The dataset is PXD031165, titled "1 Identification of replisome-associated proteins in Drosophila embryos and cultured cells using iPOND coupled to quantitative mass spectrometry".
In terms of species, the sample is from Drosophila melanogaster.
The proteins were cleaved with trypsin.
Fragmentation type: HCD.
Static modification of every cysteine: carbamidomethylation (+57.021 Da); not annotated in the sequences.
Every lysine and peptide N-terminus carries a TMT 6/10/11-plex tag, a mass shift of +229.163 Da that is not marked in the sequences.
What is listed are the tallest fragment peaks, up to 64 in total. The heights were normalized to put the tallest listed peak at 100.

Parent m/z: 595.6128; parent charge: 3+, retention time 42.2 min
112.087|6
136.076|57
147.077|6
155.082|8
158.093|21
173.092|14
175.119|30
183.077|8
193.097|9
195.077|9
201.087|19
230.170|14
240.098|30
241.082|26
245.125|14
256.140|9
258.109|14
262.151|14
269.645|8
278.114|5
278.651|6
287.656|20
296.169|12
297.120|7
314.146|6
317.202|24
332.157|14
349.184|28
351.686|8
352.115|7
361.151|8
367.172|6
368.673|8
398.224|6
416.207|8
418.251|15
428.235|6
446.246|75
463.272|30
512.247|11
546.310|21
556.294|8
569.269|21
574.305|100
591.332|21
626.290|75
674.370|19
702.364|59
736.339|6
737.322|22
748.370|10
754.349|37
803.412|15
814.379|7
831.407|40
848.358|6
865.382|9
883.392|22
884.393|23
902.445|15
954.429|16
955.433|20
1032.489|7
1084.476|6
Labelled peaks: 175.119 y1, 262.151 y2, 349.184 y3, 512.247 y4, 569.269 y5, 626.290 y6, 754.349 y7, 883.392 y8, 954.429 y9, 317.202 b1, 446.246 b2, 574.305 b3, 702.364 b4, 831.407 b5, 902.445 b6, 158.093 y1-NH3, 245.125 y2-NH3, 332.157 y3-NH3, 736.339 y7-H2O, 737.322 y7-NH3, 368.673 y7-H2O 2+, 865.382 y8-H2O, 428.235 b2-H2O, 556.294 b3-H2O, 814.379 b5-NH3, 418.251 a2, 546.310 a3, 674.370 a4, 803.412 a5, 173.092 internal EA-CO, 183.077 internal EA-H2O, 201.087 internal EA, 240.098 internal EQ-H2O, 258.109 internal EQ, 278.114 internal GGY, 112.087 immonium R-NH3, 136.076 immonium Y, 230.170 tag ion, 884.393 y8 M+1
Proposed peptides:
1. SEQQEAEQGGYSSR	firm, 99%
Mods: only the fixed ones | Error: -0.6 ppm | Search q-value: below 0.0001 | Protein match: Heat shock protein 22 (Hsp22, P02515) | Position in protein: 92-105 | Organism: Drosophila melanogaster | Neutral mass: 1783.817 Da